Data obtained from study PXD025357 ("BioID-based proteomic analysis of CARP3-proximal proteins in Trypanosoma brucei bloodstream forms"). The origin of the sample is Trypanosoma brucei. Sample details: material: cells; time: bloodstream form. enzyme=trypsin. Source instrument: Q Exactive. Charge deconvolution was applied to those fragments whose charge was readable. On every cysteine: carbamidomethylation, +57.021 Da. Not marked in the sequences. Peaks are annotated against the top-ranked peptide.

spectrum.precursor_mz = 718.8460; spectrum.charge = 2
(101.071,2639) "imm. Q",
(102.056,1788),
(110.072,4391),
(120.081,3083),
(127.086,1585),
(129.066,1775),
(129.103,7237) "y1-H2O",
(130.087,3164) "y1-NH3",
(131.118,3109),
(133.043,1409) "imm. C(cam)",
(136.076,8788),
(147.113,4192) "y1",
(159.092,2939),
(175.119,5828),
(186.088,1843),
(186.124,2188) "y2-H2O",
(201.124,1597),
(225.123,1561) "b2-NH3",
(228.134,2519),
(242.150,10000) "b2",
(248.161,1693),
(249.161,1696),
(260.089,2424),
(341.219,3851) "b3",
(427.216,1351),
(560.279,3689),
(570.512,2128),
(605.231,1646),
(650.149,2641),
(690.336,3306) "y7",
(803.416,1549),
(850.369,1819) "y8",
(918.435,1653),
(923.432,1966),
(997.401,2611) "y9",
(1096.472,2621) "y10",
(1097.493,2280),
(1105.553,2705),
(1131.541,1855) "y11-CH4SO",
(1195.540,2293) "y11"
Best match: LQVVM[Oxidation]CGLDNSGK, confident, 99%
Error: -1.7 ppm
Matched intensity: 43%
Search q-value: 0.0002
Protein: ADP-ribosylation factor-like protein 6 (Tb08.5H5.790, Q57UH8)
Protein positions: 8-20
Neutral mass: 1435.677 Da
Stretches of unproven order: L1-Q2, G7-G12